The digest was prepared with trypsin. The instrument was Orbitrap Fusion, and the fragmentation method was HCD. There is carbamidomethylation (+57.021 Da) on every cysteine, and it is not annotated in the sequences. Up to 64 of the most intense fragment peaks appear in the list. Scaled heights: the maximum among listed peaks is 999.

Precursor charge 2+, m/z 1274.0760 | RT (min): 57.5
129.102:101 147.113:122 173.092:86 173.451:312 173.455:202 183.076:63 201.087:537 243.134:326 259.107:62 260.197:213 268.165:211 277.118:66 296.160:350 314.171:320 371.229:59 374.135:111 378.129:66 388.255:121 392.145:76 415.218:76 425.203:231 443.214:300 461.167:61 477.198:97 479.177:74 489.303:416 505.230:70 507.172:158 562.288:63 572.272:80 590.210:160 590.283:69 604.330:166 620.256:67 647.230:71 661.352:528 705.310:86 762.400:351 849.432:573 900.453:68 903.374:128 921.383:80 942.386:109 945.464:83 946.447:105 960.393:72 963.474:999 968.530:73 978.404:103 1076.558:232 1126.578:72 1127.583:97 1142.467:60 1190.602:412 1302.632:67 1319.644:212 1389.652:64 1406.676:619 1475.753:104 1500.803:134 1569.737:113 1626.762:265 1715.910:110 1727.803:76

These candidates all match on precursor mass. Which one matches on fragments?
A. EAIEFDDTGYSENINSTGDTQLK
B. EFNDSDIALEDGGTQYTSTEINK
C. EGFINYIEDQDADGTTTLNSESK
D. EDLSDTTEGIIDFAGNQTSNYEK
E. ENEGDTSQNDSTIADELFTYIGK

Answer: A
Number of matched b and y ions: 23 for A, 3 for B, 1 for C, 1 for D and 1 for E.

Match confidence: high, 99%
What each peak is: 147.113 y1, 260.197 y2, 388.255 y3, 489.303 y4, 604.330 y5, 661.352 y6, 762.400 y7, 849.432 y8, 963.474 y9, 1076.558 y10, 1190.602 y11, 1319.644 y12, 1406.676 y13, 1569.737 y14, 1626.762 y15, 1727.803 y16, 201.087 b2, 314.171 b3, 443.214 b4, 590.283 b5, 705.310 b6, 921.383 b8, 978.404 b9, 129.102 y1-H2O, 371.229 y3-NH3, 945.464 y9-H2O, 946.447 y9-NH3, 1389.652 y13-NH3, 183.076 b2-H2O, 296.160 b3-H2O, 425.203 b4-H2O, 572.272 b5-H2O, 903.374 b8-H2O, 960.393 b9-H2O, 173.092 a2, 415.218 a4, 562.288 a5, 243.134 internal-IE, 259.107 internal-EF-H2O, 277.118 internal-EF, 374.135 internal-EFD-H2O, 378.129 internal-FDD, 392.145 internal-EFD, 479.177 internal-FDDT, 505.230 internal-IEFD, 507.172 internal-EFDD